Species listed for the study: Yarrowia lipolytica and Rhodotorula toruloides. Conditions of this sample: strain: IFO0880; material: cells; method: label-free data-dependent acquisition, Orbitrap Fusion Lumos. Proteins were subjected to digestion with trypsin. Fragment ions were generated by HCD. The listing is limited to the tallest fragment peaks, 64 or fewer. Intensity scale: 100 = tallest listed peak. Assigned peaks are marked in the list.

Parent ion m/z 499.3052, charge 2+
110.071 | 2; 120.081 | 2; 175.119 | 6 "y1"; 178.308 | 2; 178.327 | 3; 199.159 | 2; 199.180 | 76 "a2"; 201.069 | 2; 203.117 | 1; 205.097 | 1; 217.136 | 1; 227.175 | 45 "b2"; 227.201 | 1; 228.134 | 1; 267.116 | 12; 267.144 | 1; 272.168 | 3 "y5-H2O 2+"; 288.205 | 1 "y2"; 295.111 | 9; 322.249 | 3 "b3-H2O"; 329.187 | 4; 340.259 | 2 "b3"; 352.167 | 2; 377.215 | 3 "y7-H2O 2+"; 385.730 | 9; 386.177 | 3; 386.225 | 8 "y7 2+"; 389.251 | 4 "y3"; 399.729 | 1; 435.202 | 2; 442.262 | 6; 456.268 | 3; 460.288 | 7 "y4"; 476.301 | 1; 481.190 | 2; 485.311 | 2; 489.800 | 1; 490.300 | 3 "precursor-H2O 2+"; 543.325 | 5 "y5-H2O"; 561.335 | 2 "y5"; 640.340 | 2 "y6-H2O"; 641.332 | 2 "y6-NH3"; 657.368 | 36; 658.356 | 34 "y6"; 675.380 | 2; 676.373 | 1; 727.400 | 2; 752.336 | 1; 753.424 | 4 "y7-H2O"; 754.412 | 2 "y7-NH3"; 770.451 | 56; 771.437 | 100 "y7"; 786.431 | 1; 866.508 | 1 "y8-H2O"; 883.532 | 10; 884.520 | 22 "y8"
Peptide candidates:
#1 ILLN[Ammonia-loss]TATLR | moderate